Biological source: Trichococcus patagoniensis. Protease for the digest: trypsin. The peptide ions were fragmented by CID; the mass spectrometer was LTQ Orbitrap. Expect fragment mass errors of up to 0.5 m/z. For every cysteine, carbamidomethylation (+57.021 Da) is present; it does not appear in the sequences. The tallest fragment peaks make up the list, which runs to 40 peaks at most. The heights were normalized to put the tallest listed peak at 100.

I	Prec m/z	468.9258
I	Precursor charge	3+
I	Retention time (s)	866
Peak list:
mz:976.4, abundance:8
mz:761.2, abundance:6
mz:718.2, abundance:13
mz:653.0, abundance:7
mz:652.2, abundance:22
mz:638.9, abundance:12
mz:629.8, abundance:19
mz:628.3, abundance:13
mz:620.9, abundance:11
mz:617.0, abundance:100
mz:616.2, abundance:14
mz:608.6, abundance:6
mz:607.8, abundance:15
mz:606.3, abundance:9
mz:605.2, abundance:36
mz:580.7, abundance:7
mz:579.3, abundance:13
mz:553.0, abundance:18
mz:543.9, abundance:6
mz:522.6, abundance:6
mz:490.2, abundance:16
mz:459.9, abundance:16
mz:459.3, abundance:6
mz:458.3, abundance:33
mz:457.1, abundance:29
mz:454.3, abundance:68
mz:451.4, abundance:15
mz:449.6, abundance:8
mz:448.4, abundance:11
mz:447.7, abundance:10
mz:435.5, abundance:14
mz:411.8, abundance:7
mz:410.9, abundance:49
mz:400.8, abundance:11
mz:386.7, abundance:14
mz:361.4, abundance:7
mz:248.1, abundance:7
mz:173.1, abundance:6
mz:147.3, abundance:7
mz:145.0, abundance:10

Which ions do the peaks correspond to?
{"y1": 147.3, "y2": 248.1, "y3": 361.4, "y4": 490.2, "y5": 605.2, "y6": 718.2, "y8": 976.4, "y9^2+": 553.0, "y10^2+": 617.0, "y11^2+": 652.2, "y11^3+": 435.5, "b2": 173.1, "b7^2+": 400.8, "b8^2+": 458.3, "b9^2+": 522.6, "b10^2+": 579.3, "b10^3+": 386.7, "b11^2+": 629.8, "y9-H2O^2+": 543.9, "y10-H2O^2+": 607.8, "b11-H2O^2+": 620.9, "a2": 145.0, "y5 isotope": 606.3}

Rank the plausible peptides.
TAKKEEIDELTK
Est. probability: 0.99
Not ruled out: none found